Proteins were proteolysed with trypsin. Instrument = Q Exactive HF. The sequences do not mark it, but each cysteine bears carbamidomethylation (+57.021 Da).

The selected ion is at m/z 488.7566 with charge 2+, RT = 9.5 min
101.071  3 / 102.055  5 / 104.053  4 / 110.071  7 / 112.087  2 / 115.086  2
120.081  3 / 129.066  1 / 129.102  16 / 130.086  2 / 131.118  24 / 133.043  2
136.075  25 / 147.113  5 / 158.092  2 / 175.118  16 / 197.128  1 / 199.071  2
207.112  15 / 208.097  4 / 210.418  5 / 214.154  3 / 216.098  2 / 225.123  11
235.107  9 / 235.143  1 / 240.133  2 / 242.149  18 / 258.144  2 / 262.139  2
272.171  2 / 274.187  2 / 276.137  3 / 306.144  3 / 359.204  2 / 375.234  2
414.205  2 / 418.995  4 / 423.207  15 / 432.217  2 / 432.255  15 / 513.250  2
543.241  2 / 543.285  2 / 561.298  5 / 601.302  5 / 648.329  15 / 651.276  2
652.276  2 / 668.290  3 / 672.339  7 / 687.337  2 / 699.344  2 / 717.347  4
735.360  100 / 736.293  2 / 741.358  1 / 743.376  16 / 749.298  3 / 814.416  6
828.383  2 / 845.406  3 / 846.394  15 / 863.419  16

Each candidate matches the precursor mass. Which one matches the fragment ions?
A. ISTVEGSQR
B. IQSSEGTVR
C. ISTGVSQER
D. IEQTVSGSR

B, sequence IQSSEGTVR.

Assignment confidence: 0.99
Explained peaks: y1 175.118; y2 274.187; y3 375.234; y4 432.255; y5 561.298; y6 648.329; y7 735.360; y8 863.419; y8++ 432.217; b2 242.149; y1-NH3 158.092; y5-H2O 543.285; y7-H2O 717.347; y8-H2O 845.406; y8-NH3 846.394; y8-H2O++ 423.207; b2-NH3 225.123; a2 214.154; int QS 216.098; int GTV-H2O 240.133; int GTV 258.144; Imm-Q 101.071; Imm-E 102.055; Imm-R-NH3 112.087